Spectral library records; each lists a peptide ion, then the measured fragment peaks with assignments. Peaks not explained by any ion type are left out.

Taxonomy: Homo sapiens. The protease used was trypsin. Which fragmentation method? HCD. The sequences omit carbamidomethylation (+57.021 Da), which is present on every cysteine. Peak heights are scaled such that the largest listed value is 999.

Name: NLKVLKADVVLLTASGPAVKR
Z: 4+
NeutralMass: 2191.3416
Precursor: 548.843
mz_array: [200.139,714.426,570.372,627.393,285.689,175.119,886.508,785.460,357.715,314.200,443.757,169.097,185.165,568.383,228.134,141.102,500.300,199.180,393.236,213.159,473.320,455.298,556.840,597.380,402.282,215.139,227.175,303.212,173.092,197.128,606.374,226.118,187.143]
intensity_array: [999,933,709,683,672,642,493,487,482,466,451,344,332,308,298,270,265,257,255,250,245,224,219,214,200,192,184,163,162,146,146,142,129]
assignment: ["a2","y7","y5","y6","y5++","y1","y9","y8","y7++","y6++","y9++","internal PA","internal VL-CO","b5","b2","internal PA-CO","y10++","internal LL-CO","y8++","internal VL","y4","b4","y11++","b11++","y3","internal LT","internal LL","y2","internal TA","internal LT-H2O","y12++","internal GPA","internal LT-CO"]
Reliability: confident

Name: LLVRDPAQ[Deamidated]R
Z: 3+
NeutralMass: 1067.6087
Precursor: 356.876
mz_array: [421.729,478.272,472.253,484.289,199.181,371.205,175.119,726.354,587.280,227.176,185.165,413.218,158.093,375.198,256.177,369.261,304.163,455.228,825.428,454.243,363.682,287.136,213.160,469.266,112.088,272.137,286.150,412.725]
intensity_array: [999,825,621,342,309,247,215,69,62,50,47,42,35,33,30,29,28,28,26,22,22,21,21,20,20,19,10,10]
assignment: ["y7++","y8++","y4","internal LVRD","a2","internal VRD","y1","y6-NH3","y5","b2","internal LV-CO","y7-NH3++","y1-NH3","y3","internal VR","internal LVR","y2","y4-NH3","y7-NH3","y4-H2O","y6-NH3++","y2-NH3","internal LV","y8-H2O++","imm(R-NH3)","internal RD","y2-H2O","y7-H2O++"]
Reliability: probable

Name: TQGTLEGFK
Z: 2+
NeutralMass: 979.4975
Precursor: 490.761
mz_array: [751.405,230.116,351.206,862.443,431.229,480.251,147.114,129.103,593.335,294.184,462.240,212.105,130.088,733.395,694.385,202.120,215.140,269.126,482.253,120.082,213.088,186.090]
intensity_array: [999,269,258,130,126,119,90,89,69,59,56,56,55,32,30,26,24,21,20,20,17,13]
assignment: ["y7","b2","y3","y8-NH3","y8-H2O++","y4","y1","y1-H2O","y5","y2","y4-H2O","b2-H2O","y1-NH3","y7-H2O","y6","a2","internal TL","b3-H2O","prec-NH3++","imm(F)","b2-NH3","internal QG"]
Reliability: confident